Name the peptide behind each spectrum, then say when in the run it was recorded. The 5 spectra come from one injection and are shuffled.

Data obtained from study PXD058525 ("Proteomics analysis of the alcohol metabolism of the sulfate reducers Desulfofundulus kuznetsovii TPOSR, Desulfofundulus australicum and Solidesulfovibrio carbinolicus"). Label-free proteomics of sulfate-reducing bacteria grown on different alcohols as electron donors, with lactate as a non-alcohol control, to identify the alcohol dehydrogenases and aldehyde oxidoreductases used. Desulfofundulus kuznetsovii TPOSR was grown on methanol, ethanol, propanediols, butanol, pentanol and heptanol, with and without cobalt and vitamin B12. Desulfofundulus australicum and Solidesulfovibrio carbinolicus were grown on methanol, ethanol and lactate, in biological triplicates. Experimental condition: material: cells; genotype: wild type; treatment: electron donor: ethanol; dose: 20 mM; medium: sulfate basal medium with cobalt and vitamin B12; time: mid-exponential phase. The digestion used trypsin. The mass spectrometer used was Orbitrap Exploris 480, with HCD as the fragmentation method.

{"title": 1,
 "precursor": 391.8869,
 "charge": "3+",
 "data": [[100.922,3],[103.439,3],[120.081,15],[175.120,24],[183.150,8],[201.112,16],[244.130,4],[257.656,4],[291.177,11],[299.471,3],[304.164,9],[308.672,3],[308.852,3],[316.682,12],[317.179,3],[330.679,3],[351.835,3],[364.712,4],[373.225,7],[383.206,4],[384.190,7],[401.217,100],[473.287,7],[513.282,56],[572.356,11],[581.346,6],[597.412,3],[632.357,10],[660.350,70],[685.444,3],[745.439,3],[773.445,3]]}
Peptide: GLRADFIPER
Chance of being right: 99%
Peak labels:
  120.081 F immonium
  175.120 y1+
  201.112 y3++
  257.656 y4++
  304.164 y2+
  330.679 b6++
  383.206 y3-H2O+
  384.190 y3-NH3+
  401.217 y3+
  513.282 b5+
  632.357 a6+
  660.350 b6+
tR = 20.9 min

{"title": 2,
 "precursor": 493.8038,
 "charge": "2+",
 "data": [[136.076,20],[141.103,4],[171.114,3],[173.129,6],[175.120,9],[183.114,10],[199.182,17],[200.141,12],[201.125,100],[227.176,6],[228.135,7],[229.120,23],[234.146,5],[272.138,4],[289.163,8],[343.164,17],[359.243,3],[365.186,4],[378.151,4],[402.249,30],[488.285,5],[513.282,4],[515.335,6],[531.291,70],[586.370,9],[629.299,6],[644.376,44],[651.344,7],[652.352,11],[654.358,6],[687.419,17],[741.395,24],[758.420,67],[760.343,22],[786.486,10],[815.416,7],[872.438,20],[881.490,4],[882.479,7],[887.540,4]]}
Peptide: VTVTALVAGR
Chance of being right: 90%
Peak labels:
  173.129 a2+
  175.120 y1+
  183.114 b2-H2O+
  201.125 b2+
  228.135 internal VAG
  402.249 y4+
  515.335 y5+
  586.370 y6+
  687.419 y7+
  786.486 y8+
  887.540 y9+
tR = 23.1 min

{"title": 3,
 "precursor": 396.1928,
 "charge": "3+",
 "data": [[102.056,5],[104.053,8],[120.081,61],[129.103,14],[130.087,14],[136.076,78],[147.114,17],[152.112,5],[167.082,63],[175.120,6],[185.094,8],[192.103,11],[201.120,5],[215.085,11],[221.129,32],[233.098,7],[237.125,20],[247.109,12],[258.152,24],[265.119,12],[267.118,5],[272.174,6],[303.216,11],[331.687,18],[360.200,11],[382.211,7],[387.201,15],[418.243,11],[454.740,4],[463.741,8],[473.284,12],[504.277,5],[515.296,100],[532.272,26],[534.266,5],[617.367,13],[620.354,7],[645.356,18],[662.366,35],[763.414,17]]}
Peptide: EMYTFPDRK
Chance of being right: 99%
Peak labels:
  102.056 a1+
  104.053 M immonium
  120.081 F immonium
  129.103 y1-H2O+
  130.087 y1-NH3+
  136.076 Y immonium
  147.114 y1+
  152.112 y2++
  233.098 a2+
  237.125 internal YT-CO
  247.109 internal YT-H2O
  258.152 y4++
  265.119 internal YT
  303.216 y2+
  331.687 y5++
  382.211 y6++
  418.243 y3+
  454.740 y7-H2O++
  463.741 y7++
  515.296 y4+
  662.366 y5+
  763.414 y6+
tR = 16.7 min

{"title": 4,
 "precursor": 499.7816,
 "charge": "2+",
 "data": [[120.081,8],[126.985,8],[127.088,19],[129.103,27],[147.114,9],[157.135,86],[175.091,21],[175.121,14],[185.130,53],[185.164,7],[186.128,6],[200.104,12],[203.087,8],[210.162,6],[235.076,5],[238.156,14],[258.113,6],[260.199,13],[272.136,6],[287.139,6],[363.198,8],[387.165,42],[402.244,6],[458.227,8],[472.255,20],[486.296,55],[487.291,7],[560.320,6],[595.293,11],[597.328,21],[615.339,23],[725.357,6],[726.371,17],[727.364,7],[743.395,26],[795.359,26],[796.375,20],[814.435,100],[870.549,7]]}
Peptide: ALAQEPELK
Chance of being right: 99%
Peak labels:
  129.103 y1-H2O+
  147.114 y1+
  157.135 a2+
  185.130 b2+
  200.104 internal AQ
  238.156 b3-H2O+
  260.199 y2+
  363.198 y6-H2O++
  486.296 y4+
  597.328 y5-H2O+
  615.339 y5+
  726.371 y6-NH3+
  743.395 y6+
  814.435 y7+
tR = 14.7 min

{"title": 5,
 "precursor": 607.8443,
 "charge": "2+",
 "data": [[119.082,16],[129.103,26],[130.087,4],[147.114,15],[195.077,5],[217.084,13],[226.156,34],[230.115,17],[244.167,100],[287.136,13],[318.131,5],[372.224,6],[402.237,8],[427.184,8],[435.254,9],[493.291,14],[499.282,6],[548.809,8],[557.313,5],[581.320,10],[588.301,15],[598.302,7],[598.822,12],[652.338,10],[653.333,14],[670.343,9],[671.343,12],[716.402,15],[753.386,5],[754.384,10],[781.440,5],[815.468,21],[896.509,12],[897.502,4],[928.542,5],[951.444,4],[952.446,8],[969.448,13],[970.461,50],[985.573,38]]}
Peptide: TQGIVKGEGPTK
Chance of being right: 95%
Peak labels:
  129.103 y1-H2O+
  130.087 y1-NH3+
  147.114 y1+
  230.115 b2+
  287.136 b3+
  402.237 y4+
  493.291 y10++
  548.809 y11-NH3++
  557.313 y11++
  588.301 y6+
  716.402 y7+
  815.468 y8+
  928.542 y9+
  985.573 y10+
tR = 6.7 min